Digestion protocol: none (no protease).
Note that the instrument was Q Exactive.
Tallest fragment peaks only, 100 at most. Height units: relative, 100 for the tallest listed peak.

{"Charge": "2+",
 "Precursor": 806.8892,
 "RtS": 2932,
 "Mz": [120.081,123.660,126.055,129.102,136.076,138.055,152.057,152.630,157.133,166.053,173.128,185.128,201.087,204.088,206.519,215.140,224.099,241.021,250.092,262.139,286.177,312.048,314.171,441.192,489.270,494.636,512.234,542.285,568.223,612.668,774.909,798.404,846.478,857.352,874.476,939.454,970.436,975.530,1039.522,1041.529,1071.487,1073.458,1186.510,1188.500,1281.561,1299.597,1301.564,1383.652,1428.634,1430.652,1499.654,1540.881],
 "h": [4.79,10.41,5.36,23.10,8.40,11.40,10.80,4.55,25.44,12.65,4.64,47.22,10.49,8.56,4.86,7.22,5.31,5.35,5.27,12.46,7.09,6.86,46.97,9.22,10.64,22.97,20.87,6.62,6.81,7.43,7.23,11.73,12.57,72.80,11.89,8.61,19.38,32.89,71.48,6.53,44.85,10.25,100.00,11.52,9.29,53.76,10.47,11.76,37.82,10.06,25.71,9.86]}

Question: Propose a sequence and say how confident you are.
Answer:
- IAELDTLSEESYKD - 99%

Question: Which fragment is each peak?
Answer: 262.139 [y2 +KD], 512.234 [y4 +SY], 857.352 [y7 +SEE], 970.436 [y8 +L], 1071.487 [y9 +T], 1186.510 [y10 +D], 1299.597 [y11 +L], 1428.634 [y12 +E], 185.128 [b2 +IA], 314.171 [b3 +E], 542.285 [b5 +LD], 157.133 [a2], 286.177 [a3], 201.087 [internal AE], 215.140 [internal TL], 136.076 [Y immonium]

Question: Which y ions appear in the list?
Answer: y2, y4, y7, y8, y9, y10, y11 and y12.

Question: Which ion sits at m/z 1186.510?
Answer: The ion y10 accounts for m/z 1186.510: the last 10 residues (DTLSEESYKD), charge 1+.

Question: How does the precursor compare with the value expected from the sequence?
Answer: Theoretical m/z = 806.8831, thus error = +7.6 ppm.